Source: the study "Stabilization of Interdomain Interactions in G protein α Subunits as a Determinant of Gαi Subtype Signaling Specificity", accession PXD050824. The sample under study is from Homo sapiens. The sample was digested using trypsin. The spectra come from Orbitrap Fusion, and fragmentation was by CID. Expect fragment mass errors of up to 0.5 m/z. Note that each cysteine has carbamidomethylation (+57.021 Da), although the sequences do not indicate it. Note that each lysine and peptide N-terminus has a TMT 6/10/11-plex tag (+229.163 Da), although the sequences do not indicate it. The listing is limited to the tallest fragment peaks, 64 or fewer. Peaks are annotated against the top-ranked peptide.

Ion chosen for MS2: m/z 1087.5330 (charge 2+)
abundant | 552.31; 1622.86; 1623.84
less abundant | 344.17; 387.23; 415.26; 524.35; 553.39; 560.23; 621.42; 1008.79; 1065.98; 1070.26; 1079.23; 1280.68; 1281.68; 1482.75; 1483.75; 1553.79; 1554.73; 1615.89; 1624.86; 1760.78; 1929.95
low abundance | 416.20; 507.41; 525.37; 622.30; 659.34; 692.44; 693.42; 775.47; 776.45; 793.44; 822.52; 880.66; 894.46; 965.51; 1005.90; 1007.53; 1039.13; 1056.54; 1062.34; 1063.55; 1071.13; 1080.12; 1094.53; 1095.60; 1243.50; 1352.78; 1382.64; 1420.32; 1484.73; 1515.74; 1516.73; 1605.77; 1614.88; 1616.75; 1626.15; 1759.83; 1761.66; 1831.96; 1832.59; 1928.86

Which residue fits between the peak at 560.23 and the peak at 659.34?
The step is 99.11; valine (V) has residue mass 99.07 and matches it.

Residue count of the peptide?
A total of 19 residues.

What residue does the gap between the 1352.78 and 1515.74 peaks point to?
The step is 162.96; tyrosine (Y) has residue mass 163.06 and matches it.

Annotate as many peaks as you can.
ion	m/z
y6	560.23
y7	659.34
y8	822.52
y10	1007.53
y11	1094.53
y12	1280.68
y14	1482.75
y15	1553.79
y16	1622.86
y17	1759.83
y17^2+	880.66
b1	344.17
b2	415.26
b3	552.31
b4	621.42
b5	692.44
b6	793.44
b7	894.46
b11	1352.78
b12	1515.74
b13	1614.88
b17	1928.86
y16-NH3	1605.77
b6-H2O	775.47
b6-NH3	776.45
b8-NH3	1063.55
a2	387.23
a3	524.35
b2 isotope	416.20
b3 isotope	553.39
b4 isotope	622.30
b5 isotope	693.42
b12 isotope	1516.73
y15 isotope	1554.73

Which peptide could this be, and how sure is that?
NAHS[Dehydrated]ATTWSGQYVGGAEAR
P(correct): 0.85
Competing matches: something else [0.15]

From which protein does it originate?
Streptavidin (P22629, Streptomyces avidinii), residues 109 to 127.

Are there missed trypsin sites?
The peptide contains none.

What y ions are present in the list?
y6, y7, y8, y10, y11, y12, y14, y15, y16 and y17.

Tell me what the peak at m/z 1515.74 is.
m/z 1515.74, ion b12, the first 12 residues (NAHSATTWSGQY), charge 1+.